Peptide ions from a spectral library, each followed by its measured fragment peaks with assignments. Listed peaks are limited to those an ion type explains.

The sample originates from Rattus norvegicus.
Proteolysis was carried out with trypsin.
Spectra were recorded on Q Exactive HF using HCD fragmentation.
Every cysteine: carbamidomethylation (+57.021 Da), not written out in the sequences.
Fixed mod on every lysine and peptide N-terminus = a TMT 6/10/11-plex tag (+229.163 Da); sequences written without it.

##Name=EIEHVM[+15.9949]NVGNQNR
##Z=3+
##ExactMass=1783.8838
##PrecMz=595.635
m/z;相対強度 [%];帰属
110.072;100;imm. H
369.703;72;b4++
601.339;69;b3
588.289;57;y5
738.399;44;b4
175.120;44;y1
884.436;42;y8-CH4SO
230.171;37;cleaved tag
801.402;34;y7
419.237;22;b5++
590.298;15;b8-H2O++
948.432;15;y8
549.773;14;b7++
492.754;13;b6++
687.356;13;y6
710.400;11;a4
158.093;9;y1-NH3
589.633;8;parent-H2O+++
112.087;8;imm. R-NH3
531.257;7;y4
243.110;7;int(NQ)
Match confidence: confident, 99%